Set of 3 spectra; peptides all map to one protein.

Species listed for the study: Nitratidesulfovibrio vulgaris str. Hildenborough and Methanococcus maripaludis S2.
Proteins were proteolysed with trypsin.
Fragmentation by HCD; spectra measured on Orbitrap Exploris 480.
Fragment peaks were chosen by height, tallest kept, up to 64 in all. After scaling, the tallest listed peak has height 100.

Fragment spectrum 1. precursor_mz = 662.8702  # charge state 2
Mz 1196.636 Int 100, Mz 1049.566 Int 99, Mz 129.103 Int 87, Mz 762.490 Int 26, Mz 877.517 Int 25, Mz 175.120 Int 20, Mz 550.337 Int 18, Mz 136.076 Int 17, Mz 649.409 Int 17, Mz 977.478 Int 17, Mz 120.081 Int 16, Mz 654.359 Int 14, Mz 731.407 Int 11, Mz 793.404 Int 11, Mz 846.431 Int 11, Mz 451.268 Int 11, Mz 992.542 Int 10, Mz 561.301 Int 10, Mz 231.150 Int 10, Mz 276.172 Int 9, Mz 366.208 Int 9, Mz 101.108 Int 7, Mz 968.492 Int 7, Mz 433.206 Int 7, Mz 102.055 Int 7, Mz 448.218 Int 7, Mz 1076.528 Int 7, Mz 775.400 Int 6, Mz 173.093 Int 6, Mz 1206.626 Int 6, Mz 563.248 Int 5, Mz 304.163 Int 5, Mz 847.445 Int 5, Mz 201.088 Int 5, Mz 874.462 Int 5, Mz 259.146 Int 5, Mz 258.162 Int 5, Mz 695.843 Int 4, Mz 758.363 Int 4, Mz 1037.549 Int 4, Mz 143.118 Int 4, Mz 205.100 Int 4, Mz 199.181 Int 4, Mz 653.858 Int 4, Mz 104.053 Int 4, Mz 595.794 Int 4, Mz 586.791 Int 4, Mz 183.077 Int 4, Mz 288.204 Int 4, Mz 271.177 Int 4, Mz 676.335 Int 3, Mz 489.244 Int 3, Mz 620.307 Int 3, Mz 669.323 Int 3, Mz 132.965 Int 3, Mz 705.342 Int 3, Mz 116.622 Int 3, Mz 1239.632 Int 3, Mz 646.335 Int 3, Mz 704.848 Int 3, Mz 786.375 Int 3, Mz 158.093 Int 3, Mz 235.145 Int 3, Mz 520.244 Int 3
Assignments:
m/z 175.120: y1 +R
m/z 288.204: y2 +I
m/z 451.268: y3 +Y
m/z 550.337: y4 +V
m/z 649.409: y5 +V
m/z 762.490: y6 +L
m/z 877.517: y7 +D
m/z 992.542: y8 +D
m/z 1049.566: y9 +G
m/z 1196.636: y10 +F
m/z 276.172: b2 +KF
m/z 448.218: b4 +GD
m/z 563.248: b5 +D
m/z 676.335: b6 +L
m/z 775.400: b7 +V
m/z 874.462: b8 +V
m/z 158.093: y1-NH3
m/z 271.177: y2-NH3
m/z 258.162: b2-H2O
m/z 259.146: b2-NH3
m/z 101.108: a1
m/z 653.858: precursor-H2O++
m/z 654.359: precursor-NH3++
m/z 205.100: int(FG)
m/z 120.081: imm. F
m/z 136.076: imm. Y
Putative IDs:
1) KFGDDLVVYIR (confidence 99%)

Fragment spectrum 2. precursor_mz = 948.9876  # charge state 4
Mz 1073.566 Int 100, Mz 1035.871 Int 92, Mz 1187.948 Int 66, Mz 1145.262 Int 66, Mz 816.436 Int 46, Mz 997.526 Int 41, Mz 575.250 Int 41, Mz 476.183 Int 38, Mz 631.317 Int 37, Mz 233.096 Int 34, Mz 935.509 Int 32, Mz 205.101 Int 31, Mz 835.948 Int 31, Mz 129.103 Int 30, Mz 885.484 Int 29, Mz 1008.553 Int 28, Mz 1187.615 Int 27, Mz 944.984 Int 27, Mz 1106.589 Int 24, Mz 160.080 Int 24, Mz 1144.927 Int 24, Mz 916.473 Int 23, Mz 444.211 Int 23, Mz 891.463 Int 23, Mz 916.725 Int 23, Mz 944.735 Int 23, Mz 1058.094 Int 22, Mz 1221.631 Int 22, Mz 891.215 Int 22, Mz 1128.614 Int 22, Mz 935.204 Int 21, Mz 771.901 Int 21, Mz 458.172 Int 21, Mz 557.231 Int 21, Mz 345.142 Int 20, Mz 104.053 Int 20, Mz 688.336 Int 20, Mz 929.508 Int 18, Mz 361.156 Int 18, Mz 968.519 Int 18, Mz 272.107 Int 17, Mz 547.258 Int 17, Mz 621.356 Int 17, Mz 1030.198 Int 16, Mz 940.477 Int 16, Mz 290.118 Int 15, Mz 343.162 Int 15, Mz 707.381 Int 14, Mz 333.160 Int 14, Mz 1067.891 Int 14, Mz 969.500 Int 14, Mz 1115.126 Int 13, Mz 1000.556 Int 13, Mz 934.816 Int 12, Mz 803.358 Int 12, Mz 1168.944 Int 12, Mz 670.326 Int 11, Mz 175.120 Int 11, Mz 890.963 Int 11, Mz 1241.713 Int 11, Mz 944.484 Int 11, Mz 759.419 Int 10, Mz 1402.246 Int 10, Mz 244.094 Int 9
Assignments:
m/z 175.120: y1 +R
m/z 631.317: y6
m/z 759.419: y7 +K
m/z 816.436: y8 +G
m/z 929.508: y9 +I
m/z 1000.556: y10 +A
m/z 1128.614: y12 +GA
m/z 1241.713: y13 +I
m/z 621.356: y13++
m/z 707.381: y15++ +GD
m/z 771.901: y16++ +E
m/z 835.948: y17++ +K
m/z 885.484: y18++ +V
m/z 1008.553: y20++ +FV
m/z 1058.094: y21++ +V
m/z 968.519: y28+++
m/z 997.526: y29+++ +S
m/z 1035.871: y30+++ +D
m/z 1073.566: y31+++ +I
m/z 1106.589: y32+++ +V
m/z 1144.927: y33+++ +D
m/z 1187.615: y35+++ +GA
m/z 890.963: y35++++
m/z 233.096: b2 +MT
m/z 290.118: b3 +G
m/z 361.156: b4 +A
m/z 476.183: b5 +D
m/z 575.250: b6 +V
m/z 688.336: b7 +I
m/z 803.358: b8 +D
m/z 272.107: b3-H2O
m/z 458.172: b5-H2O
m/z 670.326: b7-H2O
m/z 205.101: a2
m/z 333.160: a4
m/z 547.258: a6
m/z 944.484: precursor-H2O++++
m/z 944.735: precursor-NH3++++
m/z 244.094: int(EN)
m/z 343.162: int(ENV)
m/z 345.142: int(TGAD)
m/z 104.053: imm. M
m/z 891.215: y35++++ iso1
m/z 891.463: y35++++ iso2
m/z 944.984: precursor-NH3++++ iso1
m/z 1145.262: y33+++ iso1
m/z 1187.948: y35+++ iso1
Putative IDs:
1) MTGADVIDSTSDDEKIVFVVKEGDIGAAIGKGGENVR (confidence 99%)

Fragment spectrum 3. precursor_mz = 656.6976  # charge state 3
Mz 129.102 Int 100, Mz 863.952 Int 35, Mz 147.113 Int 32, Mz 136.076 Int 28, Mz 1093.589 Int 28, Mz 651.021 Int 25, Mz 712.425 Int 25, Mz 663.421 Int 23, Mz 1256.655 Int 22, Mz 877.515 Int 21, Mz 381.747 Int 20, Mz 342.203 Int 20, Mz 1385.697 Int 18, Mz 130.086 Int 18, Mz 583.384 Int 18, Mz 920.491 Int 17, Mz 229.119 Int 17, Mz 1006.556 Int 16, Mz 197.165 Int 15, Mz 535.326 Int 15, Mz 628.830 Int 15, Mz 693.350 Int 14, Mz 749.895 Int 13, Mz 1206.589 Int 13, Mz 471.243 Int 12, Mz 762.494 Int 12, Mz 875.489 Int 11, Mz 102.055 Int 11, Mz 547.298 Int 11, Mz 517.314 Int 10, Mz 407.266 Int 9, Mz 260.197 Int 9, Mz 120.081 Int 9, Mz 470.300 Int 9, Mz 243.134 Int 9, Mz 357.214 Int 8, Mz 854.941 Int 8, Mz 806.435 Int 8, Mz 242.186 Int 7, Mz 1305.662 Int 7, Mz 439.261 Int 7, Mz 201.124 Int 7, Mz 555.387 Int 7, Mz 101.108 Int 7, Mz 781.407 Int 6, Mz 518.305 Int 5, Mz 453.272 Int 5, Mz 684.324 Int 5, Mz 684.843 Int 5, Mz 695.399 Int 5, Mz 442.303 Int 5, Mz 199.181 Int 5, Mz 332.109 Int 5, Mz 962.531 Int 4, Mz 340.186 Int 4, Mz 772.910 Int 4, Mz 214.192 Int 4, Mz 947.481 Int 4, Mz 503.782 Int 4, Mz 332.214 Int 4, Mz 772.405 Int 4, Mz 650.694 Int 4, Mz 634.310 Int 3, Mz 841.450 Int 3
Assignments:
m/z 147.113: y1 +K
m/z 260.197: y2 +I
m/z 407.266: y3 +F
m/z 535.326: y4 +Q
m/z 663.421: y5 +K
m/z 332.214: y5++
m/z 762.494: y6 +V
m/z 381.747: y6++
m/z 877.515: y7 +D
m/z 439.261: y7++
m/z 1006.556: y8 +E
m/z 503.782: y8++
m/z 1093.589: y9 +S
m/z 547.298: y9++
m/z 1256.655: y10 +Y
m/z 628.830: y10++
m/z 1385.697: y11 +E
m/z 693.350: y11++
m/z 749.895: y12++ +I
m/z 806.435: y13++ +L
m/z 863.952: y14++ +D
m/z 920.491: y15++ +I
m/z 242.186: b2 +KI
m/z 357.214: b3 +D
m/z 470.300: b4 +L
m/z 583.384: b5 +I
m/z 712.425: b6 +E
m/z 875.489: b7 +Y
m/z 1206.589: b10 +SED
m/z 1305.662: b11 +V
m/z 781.407: b13++ +KQ
m/z 854.941: b14++ +F
m/z 129.102: y1-H2O
m/z 130.086: y1-NH3
m/z 517.314: y4-H2O
m/z 684.843: y11-NH3++
m/z 340.186: b3-NH3
m/z 453.272: b4-NH3
m/z 695.399: b6-NH3
m/z 772.405: b13-H2O++
m/z 101.108: a1
m/z 214.192: a2
m/z 442.303: a4
m/z 555.387: a5
m/z 650.694: precursor-H2O+++
m/z 651.021: precursor-NH3+++
m/z 201.124: int(ID-CO)
m/z 229.119: int(ID)
m/z 243.134: int(IE)
m/z 332.109: int(SED)
m/z 342.203: int(IDL)
m/z 471.243: int(DLIE)
m/z 102.055: imm. E
m/z 120.081: imm. F
m/z 136.076: imm. Y
m/z 772.910: b13-H2O++ iso1
Putative IDs:
1) KIDLIEYSEDVKQFIK (confidence 99%)

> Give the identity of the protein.
Probable transcription termination protein NusA (nusA, Q6LXI5, Methanococcus maripaludis).

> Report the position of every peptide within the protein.
MTGADVIDSTSDDEKIVFVVKEGDIGAAIGKGGENVR (19-55), KIDLIEYSEDVKQFIK (64-79), KFGDDLVVYIR (94-104).

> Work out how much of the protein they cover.
37%, that is 64 of 173 residues.